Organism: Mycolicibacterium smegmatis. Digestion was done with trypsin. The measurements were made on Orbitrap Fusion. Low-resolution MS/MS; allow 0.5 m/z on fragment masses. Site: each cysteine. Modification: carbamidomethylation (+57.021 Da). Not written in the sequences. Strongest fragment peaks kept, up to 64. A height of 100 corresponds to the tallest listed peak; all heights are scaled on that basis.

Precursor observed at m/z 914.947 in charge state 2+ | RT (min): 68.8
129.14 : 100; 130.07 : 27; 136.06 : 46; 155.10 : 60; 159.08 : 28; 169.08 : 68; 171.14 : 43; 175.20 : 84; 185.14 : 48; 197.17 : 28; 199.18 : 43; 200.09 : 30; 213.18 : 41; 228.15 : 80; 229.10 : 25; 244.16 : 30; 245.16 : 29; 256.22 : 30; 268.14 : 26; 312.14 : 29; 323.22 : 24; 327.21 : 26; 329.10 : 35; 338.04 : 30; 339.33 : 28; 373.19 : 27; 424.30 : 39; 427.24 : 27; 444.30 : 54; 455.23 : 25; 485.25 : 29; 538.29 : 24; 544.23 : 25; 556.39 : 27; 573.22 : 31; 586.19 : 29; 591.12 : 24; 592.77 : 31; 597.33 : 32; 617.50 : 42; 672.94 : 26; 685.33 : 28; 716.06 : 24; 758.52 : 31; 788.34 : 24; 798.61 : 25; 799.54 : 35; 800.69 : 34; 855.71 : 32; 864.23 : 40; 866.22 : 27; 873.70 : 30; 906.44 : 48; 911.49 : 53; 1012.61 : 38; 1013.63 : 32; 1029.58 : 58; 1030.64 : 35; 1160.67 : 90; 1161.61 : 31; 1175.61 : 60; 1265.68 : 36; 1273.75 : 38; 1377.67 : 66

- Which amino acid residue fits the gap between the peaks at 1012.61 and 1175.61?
  Peak-to-peak difference 163.00; matches tyrosine (Y), residue mass 163.06.

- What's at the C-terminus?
  R (arginine).

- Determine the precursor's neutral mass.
  1827.879 Da, from (m/z − 1.00728) × 2.

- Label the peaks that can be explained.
  y_1 (175.20), y_3 (485.25), y_7 (911.49), y_8 (1012.61), y_9 (1175.61), y_11 (1377.67), b_2 (199.18), b_3 (256.22), a_2 (171.14), a_3 (228.15), a_5 (424.30), imm. Y (136.06)

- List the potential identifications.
  TPGPVSDYTGQQIFYR (prob. 99%)

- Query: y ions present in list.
  y1, y3, y7, y8, y9 and y11.

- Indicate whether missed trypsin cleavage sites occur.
  Missed sites: 0.